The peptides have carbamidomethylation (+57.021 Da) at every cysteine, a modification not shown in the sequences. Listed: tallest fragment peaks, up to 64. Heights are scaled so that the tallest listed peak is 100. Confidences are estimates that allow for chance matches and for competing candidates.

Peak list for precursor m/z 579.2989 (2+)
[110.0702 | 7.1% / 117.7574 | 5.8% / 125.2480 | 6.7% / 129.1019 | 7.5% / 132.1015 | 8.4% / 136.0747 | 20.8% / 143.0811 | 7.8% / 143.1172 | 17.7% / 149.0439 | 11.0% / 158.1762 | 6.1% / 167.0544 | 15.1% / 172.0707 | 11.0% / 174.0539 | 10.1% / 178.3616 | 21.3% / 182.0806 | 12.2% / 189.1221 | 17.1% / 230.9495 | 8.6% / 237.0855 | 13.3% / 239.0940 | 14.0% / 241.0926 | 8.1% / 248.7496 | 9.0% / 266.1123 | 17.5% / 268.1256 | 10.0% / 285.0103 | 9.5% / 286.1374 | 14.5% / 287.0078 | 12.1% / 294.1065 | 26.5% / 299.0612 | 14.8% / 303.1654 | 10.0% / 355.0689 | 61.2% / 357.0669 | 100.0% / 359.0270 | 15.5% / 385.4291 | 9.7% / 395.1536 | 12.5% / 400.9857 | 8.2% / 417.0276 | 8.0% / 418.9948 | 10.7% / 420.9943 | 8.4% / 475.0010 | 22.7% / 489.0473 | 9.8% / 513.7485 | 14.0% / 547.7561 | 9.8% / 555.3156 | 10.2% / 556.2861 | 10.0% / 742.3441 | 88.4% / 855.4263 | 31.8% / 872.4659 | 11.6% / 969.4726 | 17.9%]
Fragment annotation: 132.1015 (y1 +L), 189.1221 (y2 +G), 303.1654 (y3 +N), 556.2861 (b5), 742.3441 (b7 +AD), 855.4263 (b8 +I), 969.4726 (b9 +N), 513.7485 (b10²⁺ +G), 286.1374 (y3-NH3)
Best hit: RQGVDADINGL
Est. probability: 99%
Modified residues: none; Calculated mass: 1156.5836 Da; Precursor mass error: -0.3 ppm; Share of listed intensity explained: 26%; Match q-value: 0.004; Source protein: Keratin, type I cytoskeletal 9 (KRT9, P35527); Location: 250-260; Species: Homo sapiens

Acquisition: Source organism: Homo sapiens. Sample details: material: sperm; extract: acid-extracted protamines, gel bands of protamine 1 and 2. The sample was digested using chymotrypsin. Acquired on Orbitrap Fusion Lumos.